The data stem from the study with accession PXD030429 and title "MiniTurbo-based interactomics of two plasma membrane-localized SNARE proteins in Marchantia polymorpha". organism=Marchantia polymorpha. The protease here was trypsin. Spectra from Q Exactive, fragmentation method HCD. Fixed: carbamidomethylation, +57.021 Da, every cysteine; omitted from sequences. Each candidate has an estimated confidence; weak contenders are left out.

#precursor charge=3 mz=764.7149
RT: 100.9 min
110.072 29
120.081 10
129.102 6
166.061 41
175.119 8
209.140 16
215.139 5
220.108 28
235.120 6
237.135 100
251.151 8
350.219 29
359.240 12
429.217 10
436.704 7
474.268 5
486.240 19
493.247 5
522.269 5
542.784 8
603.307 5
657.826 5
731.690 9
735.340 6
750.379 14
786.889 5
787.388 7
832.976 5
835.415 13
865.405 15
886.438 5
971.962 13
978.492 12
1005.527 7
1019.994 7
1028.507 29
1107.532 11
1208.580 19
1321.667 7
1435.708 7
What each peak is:
* 237.135 = b2
* 110.072 = immonium H
* 1028.507 = y18 2+
* 350.219 = b3
* 1208.580 = y10
* 486.240 = b9 2+
* 209.140 = a2
* 865.405 = y7
* 750.379 = y6
* 835.415 = y14 2+
* 971.962 = y17 2+
* 978.492 = y8
* 359.240 = y3
* 1107.532 = y9
* 120.081 = immonium F
* 429.217 = b8 2+
* 731.690 = y19 3+
* 542.784 = b10 2+
* 251.151 = int. HL
* 175.119 = y1
* 787.388 = y13 2+ M+1
* 1019.994 = y18-NH3 2+
* 1321.667 = y11
* 1435.708 = y12
* 235.120 = int. PH
* 474.268 = y4
* 603.307 = y5
* 522.269 = b5
* 657.826 = b12 2+
* 786.889 = y13 2+
* 215.139 = int. LT
Proposed sequence: VHLGDTPHNLTELDFEDLAR
Confidence in the match: confident, 99%
Mass error: +2.0 ppm
Bonds covered: 17 of 19
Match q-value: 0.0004
Neutral mass: 2291.123 Da
Order not fixed by the main ion series: G4-D5, L18-A19